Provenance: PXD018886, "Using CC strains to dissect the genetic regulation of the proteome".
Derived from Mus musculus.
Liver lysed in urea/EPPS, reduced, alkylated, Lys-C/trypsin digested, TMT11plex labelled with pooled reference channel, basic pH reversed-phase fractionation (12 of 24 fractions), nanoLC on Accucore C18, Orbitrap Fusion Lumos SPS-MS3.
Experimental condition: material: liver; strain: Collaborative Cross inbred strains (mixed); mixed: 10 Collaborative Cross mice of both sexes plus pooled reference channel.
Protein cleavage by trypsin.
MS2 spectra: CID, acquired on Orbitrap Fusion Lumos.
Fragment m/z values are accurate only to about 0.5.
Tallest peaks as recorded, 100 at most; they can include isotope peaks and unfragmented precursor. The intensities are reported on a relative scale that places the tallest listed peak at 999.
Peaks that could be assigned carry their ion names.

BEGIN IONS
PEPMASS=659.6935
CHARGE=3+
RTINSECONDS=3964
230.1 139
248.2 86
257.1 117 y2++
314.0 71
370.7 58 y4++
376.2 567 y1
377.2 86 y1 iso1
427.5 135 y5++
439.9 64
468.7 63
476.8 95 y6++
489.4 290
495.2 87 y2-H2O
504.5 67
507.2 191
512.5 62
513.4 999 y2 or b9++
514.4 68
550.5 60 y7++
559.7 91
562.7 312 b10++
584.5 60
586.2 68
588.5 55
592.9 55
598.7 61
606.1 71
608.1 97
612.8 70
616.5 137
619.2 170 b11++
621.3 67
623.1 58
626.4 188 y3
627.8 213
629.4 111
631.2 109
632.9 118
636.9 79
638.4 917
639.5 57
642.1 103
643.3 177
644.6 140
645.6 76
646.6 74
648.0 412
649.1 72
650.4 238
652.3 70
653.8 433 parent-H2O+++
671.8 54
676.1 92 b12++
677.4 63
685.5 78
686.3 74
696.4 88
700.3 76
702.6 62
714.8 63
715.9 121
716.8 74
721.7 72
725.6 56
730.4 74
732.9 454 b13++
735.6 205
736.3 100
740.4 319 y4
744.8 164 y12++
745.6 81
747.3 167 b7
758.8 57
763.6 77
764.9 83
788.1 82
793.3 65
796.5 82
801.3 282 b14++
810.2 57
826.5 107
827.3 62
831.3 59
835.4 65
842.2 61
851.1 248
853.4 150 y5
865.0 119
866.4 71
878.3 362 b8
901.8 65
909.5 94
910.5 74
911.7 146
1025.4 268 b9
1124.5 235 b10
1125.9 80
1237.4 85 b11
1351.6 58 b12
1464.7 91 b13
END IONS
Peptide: (+229.16)-SGDSGGGMFVINLHK(+229.16)
Probability: 0.99
Mods: a TMT 6/10/11-plex tag on the N-terminus and a TMT 6/10/11-plex tag on K15; Theoretical neutral mass: 1976.0555 Da; Matched intensity: 43%; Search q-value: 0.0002; Protein: DNA-directed RNA polymerase III subunit RPC3 (Polr3c, Q9D483); Position in protein: 325-339; Taxon: Mus musculus; Observed mass: 1976.059 Da; Residues the ladder does not order: S1-D3, S4-G7